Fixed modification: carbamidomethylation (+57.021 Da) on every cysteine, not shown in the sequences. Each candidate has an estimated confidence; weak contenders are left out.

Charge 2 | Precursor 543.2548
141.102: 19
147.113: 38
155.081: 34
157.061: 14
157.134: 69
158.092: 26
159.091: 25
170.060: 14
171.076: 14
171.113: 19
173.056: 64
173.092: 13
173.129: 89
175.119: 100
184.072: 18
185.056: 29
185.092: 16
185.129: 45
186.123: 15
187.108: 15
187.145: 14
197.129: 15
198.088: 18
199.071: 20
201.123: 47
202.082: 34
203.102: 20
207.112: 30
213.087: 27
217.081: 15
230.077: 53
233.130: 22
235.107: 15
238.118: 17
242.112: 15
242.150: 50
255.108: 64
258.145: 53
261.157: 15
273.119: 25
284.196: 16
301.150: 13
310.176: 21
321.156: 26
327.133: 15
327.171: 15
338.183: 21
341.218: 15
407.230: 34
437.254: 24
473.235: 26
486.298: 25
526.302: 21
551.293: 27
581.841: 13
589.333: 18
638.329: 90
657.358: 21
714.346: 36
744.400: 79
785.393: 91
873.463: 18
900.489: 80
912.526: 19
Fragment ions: y1 at 175.12; y2 at 338.18; y3 at 437.25; y4 at 551.29; y5 at 638.33; y6 at 785.39; b2 at 173.06; b3 at 230.08; y1-17 at 158.09; y2-17 at 321.16; a3 at 202.08; int SNV at 301.15
Likeliest peptide: GDGAFSNVYR
Certainty: high, 99%
Close rivals: none
Mods: none; Calculated monoisotopic mass: 1084.4938 Da; Mass error: +1.2 ppm; Explained intensity: 28%; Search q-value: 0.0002; Protein: Serine/threonine-protein kinase srk1 (MMYC01_203518, A0A175W7C1); Species: Madurella mycetomatis; Residues the ladder does not order: G1-D2

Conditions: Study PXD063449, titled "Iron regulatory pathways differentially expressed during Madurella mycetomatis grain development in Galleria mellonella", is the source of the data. The sample is from Madurella mycetomatis. Sample details: strain: MM55; material: mycelia; treatment: iron limitation; time: 7 days; medium: iron-deplete yeast nitrogen base with glucose and glutamine, pH 6.5; extract: SDS lysate, FASP tryptic digest. Digestion: trypsin. Fragment spectra were generated by HCD and measured on Q Exactive.